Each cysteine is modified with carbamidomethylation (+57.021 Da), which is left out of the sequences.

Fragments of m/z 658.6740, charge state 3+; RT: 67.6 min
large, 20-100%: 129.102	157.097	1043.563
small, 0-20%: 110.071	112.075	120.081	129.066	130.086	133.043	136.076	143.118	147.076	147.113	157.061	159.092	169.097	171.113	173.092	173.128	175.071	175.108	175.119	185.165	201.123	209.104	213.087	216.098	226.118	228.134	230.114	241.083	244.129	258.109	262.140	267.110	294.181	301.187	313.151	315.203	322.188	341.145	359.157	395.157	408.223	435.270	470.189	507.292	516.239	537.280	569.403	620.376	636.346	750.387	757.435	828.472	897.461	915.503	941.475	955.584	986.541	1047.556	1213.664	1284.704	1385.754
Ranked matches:
#1 GVSSQETAGIGASAHLVNFK picked at isotope +1: 0.90
Modifications: none | Intensity explained: 71% | Protein: Nicotinamide phosphoribosyltransferase (NAMPT, P43490) | Position in protein: 197-216 | Protein's organism: Homo sapiens | Order not fixed by the main ion series: G1-V2, S4-E6, G9-I10
Interpreted peaks: a2 (129.10); y10 (1043.56); b2 (157.10); y1 (147.11); immonium F (120.08); internal GI-CO (143.12); y3 (408.22); internal SQ (216.10); y8 (915.50); b3 (244.13); internal TAG (230.11); y6 (757.44); y1-NH3 (130.09); internal AG (129.07); y12 (1213.66); y4 (507.29); b3-H2O (226.12); internal QE (258.11); y2 (294.18); internal QET-H2O (341.15); y5 (620.38); internal SS-CO (147.08); internal SS-H2O (157.06); immonium H (110.07); internal TA (173.09); internal SS (175.07); internal AH (209.10); b4-H2O (313.15); internal QET (359.16); y9 (986.54); internal GI (171.11); internal AHL (322.19); y7 (828.47); y13 (1284.70); internal GIG (228.13); y14 (1385.75)

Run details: The sample analysed here came from Homo sapiens. The sample: clinical group: histologically normal; time: adult; material: liver; extract: basic reversed-phase peptide fractionation; method: basic reversed-phase fractionation, LTQ Orbitrap Elite; fraction: 24. Proteins were proteolysed with trypsin. Fragmentation was carried out by HCD.